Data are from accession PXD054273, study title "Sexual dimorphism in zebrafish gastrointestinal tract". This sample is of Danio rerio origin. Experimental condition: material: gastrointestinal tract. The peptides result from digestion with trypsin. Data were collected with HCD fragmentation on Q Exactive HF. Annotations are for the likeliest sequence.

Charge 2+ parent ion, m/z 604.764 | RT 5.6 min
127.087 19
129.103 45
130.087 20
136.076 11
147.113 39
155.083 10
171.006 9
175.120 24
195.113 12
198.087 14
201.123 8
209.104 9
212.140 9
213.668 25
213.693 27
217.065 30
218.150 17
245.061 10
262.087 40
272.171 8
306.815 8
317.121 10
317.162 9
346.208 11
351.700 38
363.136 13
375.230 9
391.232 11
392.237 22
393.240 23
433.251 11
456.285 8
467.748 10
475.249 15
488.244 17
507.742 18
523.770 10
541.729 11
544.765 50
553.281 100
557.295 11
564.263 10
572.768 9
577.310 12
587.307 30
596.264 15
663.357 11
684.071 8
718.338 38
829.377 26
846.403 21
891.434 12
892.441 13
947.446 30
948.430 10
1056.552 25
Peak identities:
147.113,y1 +K
218.150,y2 +A
346.208,y3 +Q
475.249,y4 +E
718.338,y6 +DQ
846.403,y7 +Q
947.446,y8 +T
262.087,b2 +M[Oxidation]N
363.136,b3 +T
129.103,y1-H2O
130.087,y1-NH3
201.123,y2-NH3
829.377,y7-NH3
198.087,b2-CH4SO
245.061,b2-NH3
572.768,precursor-CH4SO^2
Likeliest peptide: M[Oxidation]NTQDQEQAK, confident, 99%
Modifications: oxidation on M1
Theoretical neutral mass: 1207.5139 Da
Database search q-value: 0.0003
Precursor neutral mass: 1207.513 Da
Stretches of unproven order: M1-N2, D5-Q6